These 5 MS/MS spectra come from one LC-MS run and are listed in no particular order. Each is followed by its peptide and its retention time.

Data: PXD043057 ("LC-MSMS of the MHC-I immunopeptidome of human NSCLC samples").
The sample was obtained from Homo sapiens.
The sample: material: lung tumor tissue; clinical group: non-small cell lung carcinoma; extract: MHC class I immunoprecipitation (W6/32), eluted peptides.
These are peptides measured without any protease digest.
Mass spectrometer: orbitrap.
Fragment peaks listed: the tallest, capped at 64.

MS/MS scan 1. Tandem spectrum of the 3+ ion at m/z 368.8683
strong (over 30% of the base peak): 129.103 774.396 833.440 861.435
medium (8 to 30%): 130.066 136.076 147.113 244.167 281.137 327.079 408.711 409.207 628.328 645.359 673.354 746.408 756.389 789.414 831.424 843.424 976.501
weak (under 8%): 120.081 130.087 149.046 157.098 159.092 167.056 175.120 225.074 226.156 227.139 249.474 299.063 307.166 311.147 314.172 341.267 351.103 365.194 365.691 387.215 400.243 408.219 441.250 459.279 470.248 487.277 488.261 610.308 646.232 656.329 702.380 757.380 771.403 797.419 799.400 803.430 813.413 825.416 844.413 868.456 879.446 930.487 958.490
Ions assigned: {"y1": 147.113, "y2": 244.167, "b3": 400.243, "b4": 487.277, "b5": 673.354, "b6": 774.396, "b7": 861.435, "b8": 958.490, "y1-H2O": 129.103, "y1-NH3": 130.087, "y2-H2O": 226.156, "y2-NH3": 227.139, "y3-NH3": 314.172, "y3-H2O++": 157.098, "y8-H2O": 930.487, "b4-NH3": 470.248, "b5-NH3": 656.329, "b6-H2O": 756.389, "b6-NH3": 757.380, "b7-H2O": 843.424, "b7-NH3": 844.413, "a4": 459.279, "a5": 645.359, "a6": 746.408, "a7": 833.440, "imm. W": 159.092}
Call: RSRSWTSPK
Posterior probability: 0.99
Alternative assignments: none close
Retention time: 20.8 min

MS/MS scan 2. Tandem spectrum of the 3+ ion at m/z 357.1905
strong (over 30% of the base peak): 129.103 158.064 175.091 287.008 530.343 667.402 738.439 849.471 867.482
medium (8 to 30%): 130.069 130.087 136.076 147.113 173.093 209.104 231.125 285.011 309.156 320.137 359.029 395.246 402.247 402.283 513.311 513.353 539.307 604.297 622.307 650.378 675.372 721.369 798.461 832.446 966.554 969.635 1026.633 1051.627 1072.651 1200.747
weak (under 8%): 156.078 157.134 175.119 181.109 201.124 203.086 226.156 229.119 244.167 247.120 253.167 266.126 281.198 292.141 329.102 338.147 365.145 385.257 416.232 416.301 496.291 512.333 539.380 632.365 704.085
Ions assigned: {"y1": 147.113, "y3": 402.283, "y4": 530.343, "y5": 667.402, "y6": 738.439, "y7": 867.482, "y8": 966.554, "b2": 203.086, "y1-H2O": 129.103, "y1-NH3": 130.087, "y3-NH3": 385.257, "y4-H2O": 512.333, "y4-NH3": 513.311, "y5-NH3": 650.378, "y7-H2O": 849.471, "a2": 175.091, "AH-CO internal": 181.109, "VE-CO internal": 201.124, "AH internal": 209.104, "VE internal": 229.119, "HQ internal": 266.126, "EAH-H2O internal": 320.137, "EAH internal": 338.147}
Call: CVEAHQRVK
Posterior probability: 0.99
Alternative assignments: none close
Retention time: 13.0 min

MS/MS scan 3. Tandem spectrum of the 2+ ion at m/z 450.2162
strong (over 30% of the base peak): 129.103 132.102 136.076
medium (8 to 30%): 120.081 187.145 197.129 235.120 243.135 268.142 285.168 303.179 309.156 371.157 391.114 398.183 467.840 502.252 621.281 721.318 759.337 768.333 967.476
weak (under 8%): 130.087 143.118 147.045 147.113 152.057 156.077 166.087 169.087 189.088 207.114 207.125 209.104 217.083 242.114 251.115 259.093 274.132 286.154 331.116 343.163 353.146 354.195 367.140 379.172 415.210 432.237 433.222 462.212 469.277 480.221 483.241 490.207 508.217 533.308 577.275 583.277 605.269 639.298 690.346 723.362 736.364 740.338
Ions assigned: {"y1": 132.102, "y5": 502.252, "y7": 736.364, "b3": 398.183, "b7": 768.333, "y2-H2O": 243.135, "b6-H2O": 621.281, "a7": 740.338, "PGS internal": 242.114, "PGSE internal": 371.157, "HPGS internal": 379.172, "PHPGSE internal": 605.269, "imm. Y": 136.076}
Call: YPHPGSEL
Posterior probability: 0.95
Alternative assignments: none close
Retention time: 52.5 min

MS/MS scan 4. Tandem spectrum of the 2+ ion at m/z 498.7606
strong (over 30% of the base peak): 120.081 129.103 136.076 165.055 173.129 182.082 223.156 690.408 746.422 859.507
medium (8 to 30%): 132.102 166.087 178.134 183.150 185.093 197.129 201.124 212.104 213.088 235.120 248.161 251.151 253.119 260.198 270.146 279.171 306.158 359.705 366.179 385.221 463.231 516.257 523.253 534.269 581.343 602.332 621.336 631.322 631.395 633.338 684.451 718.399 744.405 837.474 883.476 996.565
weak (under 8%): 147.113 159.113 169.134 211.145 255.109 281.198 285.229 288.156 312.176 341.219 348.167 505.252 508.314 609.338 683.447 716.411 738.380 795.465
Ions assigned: {"y1": 182.082, "y2": 253.119, "b3": 306.158, "b5": 534.269, "b6": 631.322, "b7": 744.405, "b5-H2O": 516.257, "a7": 716.411, "imm. Y": 136.076}
Call: APHLDPLAY
Posterior probability: 0.99
Alternative assignments: none close
Probable co-eluting peptide: HLDRPVFL (2+), giving y1 132.102, b2 251.151, y2 279.171, b3 366.179, y5 631.395, b6 718.399, y6 746.422, y7 859.507
Retention time: 84.8 min

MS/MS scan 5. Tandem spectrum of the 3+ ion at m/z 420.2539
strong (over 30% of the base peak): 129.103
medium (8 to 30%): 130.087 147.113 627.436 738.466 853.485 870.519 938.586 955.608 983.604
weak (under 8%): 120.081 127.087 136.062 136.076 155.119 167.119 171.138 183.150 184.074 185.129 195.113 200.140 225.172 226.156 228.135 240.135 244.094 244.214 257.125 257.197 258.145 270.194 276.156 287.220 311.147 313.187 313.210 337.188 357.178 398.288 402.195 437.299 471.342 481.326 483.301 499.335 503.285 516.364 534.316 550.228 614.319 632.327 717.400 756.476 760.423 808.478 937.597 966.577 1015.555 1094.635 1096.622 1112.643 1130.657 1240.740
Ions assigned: {"y1": 147.113, "y2": 276.156, "y4": 503.285, "y5": 632.327, "y6": 760.423, "b2": 270.194, "b3": 398.288, "b4": 499.335, "b5": 627.436, "b6": 756.476, "b7": 870.519, "b8": 983.604, "b9": 1112.643, "y1-H2O": 129.103, "y1-NH3": 130.087, "y2-H2O": 258.145, "y5-H2O": 614.319, "b2-NH3++": 127.087, "b4-H2O": 481.326, "b6-H2O": 738.466, "b7-NH3": 853.485, "b8-NH3": 966.577, "b8-H2O++": 483.301, "b9-H2O": 1094.635, "a4": 471.342, "a8": 955.608, "ENL internal": 357.178}
Call: RLKTKENLEK
Posterior probability: 0.99
Alternative assignments: none close
Retention time: 14.8 min